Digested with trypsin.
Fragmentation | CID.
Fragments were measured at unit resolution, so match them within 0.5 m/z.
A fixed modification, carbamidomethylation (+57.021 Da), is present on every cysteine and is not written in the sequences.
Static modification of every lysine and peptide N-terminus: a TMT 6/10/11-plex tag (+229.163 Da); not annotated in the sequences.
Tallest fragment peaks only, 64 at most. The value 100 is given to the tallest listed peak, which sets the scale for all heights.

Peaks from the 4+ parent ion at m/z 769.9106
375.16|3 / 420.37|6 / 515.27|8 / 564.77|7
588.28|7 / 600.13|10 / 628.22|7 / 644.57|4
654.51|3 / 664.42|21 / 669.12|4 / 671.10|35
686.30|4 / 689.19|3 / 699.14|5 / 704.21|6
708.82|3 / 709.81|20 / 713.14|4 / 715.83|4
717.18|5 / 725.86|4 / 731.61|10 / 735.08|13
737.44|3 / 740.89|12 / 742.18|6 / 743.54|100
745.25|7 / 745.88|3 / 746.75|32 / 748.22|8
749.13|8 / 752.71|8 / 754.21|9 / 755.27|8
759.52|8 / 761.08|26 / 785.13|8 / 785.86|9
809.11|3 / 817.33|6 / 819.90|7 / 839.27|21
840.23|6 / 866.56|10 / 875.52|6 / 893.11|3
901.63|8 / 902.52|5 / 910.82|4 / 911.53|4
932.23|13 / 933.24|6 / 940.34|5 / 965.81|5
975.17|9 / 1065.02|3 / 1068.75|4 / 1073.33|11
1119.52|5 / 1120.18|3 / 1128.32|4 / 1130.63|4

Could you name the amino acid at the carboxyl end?
Arginine [R].

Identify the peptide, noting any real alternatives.
TGTVTQDPVQANQPLTQQTPNPGVSLR
Confidence: 0.99

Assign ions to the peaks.
375.16 = y3+, 588.28 = b4+, 664.42 = b11++, 785.86 = b13++, 817.33 = b6+, 839.27 = y8+, 840.23 = y8+ 13C, 866.56 = y16-H2O++, 875.52 = y16++, 932.23 = b16-H2O++ or b7+, 975.17 = y18++, 1073.33 = y20++, 1130.63 = y21++

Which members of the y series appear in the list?
y3, y8, y16, y18, y20 and y21.

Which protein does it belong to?
Katanin p80 WD40 repeat-containing subunit B1 (Katnb1, Q8BG40), residues 308 to 334.